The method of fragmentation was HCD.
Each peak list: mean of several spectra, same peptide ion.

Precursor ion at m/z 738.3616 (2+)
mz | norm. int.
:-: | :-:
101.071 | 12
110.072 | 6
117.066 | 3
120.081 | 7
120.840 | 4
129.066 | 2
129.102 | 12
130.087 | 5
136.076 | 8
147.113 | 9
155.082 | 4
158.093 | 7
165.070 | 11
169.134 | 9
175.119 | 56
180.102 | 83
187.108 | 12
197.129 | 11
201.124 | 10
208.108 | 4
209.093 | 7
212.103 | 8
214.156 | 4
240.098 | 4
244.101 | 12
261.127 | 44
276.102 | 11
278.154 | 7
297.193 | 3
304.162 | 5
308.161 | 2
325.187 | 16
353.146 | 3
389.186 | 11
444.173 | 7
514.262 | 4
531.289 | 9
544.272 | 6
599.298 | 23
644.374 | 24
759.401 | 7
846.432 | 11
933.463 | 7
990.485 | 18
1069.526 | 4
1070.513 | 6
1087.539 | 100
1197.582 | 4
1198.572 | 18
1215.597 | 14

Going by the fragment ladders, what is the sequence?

Charge 2+ and m/z 738.3616 put the neutral mass of the precursor at 1474.709 Da.

y ions read from the C-terminal end; the starting point is water plus a proton (19.018):
y1 175.119: +156.101 = R
y2 304.162: +129.043 = E
y4 531.289: +227.127 = a mass that would fit A + R, or L/I + N, or Q + V
y5 644.374: +113.085 = L/I
y6 759.401: +115.027 = D
y7 846.432: +87.031 = S
y8 933.463: +87.031 = S
y9 990.485: +57.022 = G
y10 1087.539: +97.054 = P
y11 1215.597: +128.058 = Q
Last y ion to whole peptide (MH+): 260.12 = a mass that would fit L/I + M(+15.99), or P + Y

b ladder as read from the N-terminus, with a proton (1.007) as the base:
b2 261.127: +260.120 = a mass that would fit L/I + M(+15.99), or P + Y
b3 389.186: +128.059 = Q

That gives <260.120>QPGSSDL<227.127>ER; these steps do not settle the rest. Read L as L or I.

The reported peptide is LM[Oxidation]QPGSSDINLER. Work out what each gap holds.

- LM[Oxidation]: calculated 260.119, observed 260.120
- NL: calculated 227.127, observed 227.127
The peptide's calculated mass is 1474.709 Da.

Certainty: very strong
Assigned peaks:
  101.071 Imm-Q
  155.082 internal-PG
  158.093 y1-NH3
  175.119 y1
  197.129 b2-CH4SO
  261.127 b2
  276.102 internal-M[Oxidation]Q
  304.162 y2
  325.187 b3-CH4SO
  389.186 b3
  444.173 internal-PGSSD
  514.262 y4-NH3
  531.289 y4
  544.272 y10^2
  599.298 y11-H2O^2
  644.374 y5
  759.401 y6
  846.432 y7
  933.463 y8
  990.485 y9
  1069.526 y10-H2O
  1070.513 y10-NH3
  1087.539 y10
  1197.582 y11-H2O
  1198.572 y11-NH3
  1215.597 y11